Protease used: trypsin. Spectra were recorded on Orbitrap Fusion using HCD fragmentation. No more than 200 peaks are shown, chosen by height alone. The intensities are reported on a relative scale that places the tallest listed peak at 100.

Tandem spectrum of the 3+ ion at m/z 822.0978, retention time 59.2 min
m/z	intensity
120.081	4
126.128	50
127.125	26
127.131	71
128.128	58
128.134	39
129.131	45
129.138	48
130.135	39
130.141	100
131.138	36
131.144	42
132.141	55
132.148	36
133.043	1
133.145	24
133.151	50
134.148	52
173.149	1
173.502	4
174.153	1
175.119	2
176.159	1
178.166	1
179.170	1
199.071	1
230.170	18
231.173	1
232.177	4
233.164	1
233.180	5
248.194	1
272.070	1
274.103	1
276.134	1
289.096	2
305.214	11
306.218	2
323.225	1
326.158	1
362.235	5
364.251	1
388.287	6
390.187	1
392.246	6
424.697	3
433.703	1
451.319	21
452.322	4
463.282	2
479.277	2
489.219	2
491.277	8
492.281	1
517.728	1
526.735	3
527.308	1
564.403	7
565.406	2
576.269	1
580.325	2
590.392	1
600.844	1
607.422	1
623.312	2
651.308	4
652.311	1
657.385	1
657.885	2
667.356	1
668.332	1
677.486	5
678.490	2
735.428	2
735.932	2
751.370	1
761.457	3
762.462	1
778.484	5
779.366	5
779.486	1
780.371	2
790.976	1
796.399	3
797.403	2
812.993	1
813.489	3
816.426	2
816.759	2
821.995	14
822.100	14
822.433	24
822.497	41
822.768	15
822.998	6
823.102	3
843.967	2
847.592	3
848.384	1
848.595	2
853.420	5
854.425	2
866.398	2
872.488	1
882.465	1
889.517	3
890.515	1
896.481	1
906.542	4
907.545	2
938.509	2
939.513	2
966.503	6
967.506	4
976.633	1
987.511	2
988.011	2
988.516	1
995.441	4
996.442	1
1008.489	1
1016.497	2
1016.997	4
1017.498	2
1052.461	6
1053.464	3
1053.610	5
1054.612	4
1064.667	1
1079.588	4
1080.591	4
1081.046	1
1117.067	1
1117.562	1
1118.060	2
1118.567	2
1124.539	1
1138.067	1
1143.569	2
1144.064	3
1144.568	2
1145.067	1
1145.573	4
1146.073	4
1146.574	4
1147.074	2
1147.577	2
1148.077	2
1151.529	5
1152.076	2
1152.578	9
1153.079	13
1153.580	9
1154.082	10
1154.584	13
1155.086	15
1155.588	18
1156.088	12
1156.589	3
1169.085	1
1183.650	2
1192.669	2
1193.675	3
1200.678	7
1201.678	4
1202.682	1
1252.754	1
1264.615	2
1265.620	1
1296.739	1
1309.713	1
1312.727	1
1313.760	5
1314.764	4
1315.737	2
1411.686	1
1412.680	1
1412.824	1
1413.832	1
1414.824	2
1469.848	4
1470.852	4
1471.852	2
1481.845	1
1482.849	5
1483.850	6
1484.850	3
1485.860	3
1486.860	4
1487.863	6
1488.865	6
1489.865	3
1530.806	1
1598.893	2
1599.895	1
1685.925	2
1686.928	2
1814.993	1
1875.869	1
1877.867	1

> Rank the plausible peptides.
1. [+304.2071]-GEC[+57.0215]QSEGVLFFQGNRK[+304.2071]	0.99

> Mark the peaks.
120.08 Imm-F
126.13 reporter ion
127.13 reporter ion
127.13 reporter ion
128.13 reporter ion
128.13 reporter ion
129.13 reporter ion
129.14 reporter ion
130.14 reporter ion
130.14 reporter ion
131.14 reporter ion
131.14 reporter ion
132.14 reporter ion
132.15 reporter ion
133.04 Imm-C(cam)
133.15 reporter ion
133.15 reporter ion
134.15 reporter ion
274.10 internal SEG
305.21 cleaved tag
306.22 cleaved tag isotope
362.24 b1
451.32 y1
452.32 y1 isotope
463.28 a2
491.28 b2
492.28 b2 isotope
527.31 y6++
590.39 y2-NH3
600.84 y7++
607.42 y2
623.31 a3
651.31 b3
652.31 b3 isotope
657.39 y8++
735.43 y10++
735.93 y10++ isotope
751.37 a4
761.46 y4-NH3
762.46 y4-NH3 isotope
778.48 y4
779.37 b4
779.49 y4 isotope
780.37 b4 isotope
816.43 parent-NH3+++
816.76 parent-NH3+++ isotope
822.10 parent+++
822.43 parent+++ isotope
822.77 parent+++ 2nd isotope
823.10 parent+++ 3rd isotope
848.38 b5-H2O
866.40 b5
889.52 y5-NH3
890.52 y5-NH3 isotope
906.54 y5
907.55 y5 isotope
987.51 y14++
988.01 y14++ isotope
988.52 y14++ 2nd isotope
995.44 b6
996.44 b6 isotope
1052.46 b7
1053.46 b7 isotope
1053.61 y6
1054.61 y6 isotope
1151.53 b8
1183.65 y7-NH3
1200.68 y7
1201.68 y7 isotope
1202.68 y7 2nd isotope
1264.62 b9
1265.62 b9 isotope
1296.74 y8-NH3
1313.76 y8
1314.76 y8 isotope
1411.69 b10
1412.68 b10 isotope
1412.82 y9
1413.83 y9 isotope
1414.82 y9 2nd isotope
1469.85 y10
1470.85 y10 isotope
1471.85 y10 2nd isotope
1598.89 y11
1599.90 y11 isotope
1685.93 y12
1686.93 y12 isotope
Another precursor seems to contribute: [+304.2071]-SSTSEGLLLK[+304.2071] [z=2] - b2 479.28, y2 564.40, b3 580.33, b4 667.36, y3 677.49, b5 796.40, y5 847.59, b6 853.42, b7 966.50, y6 976.63, b8 1079.59, b9 1192.67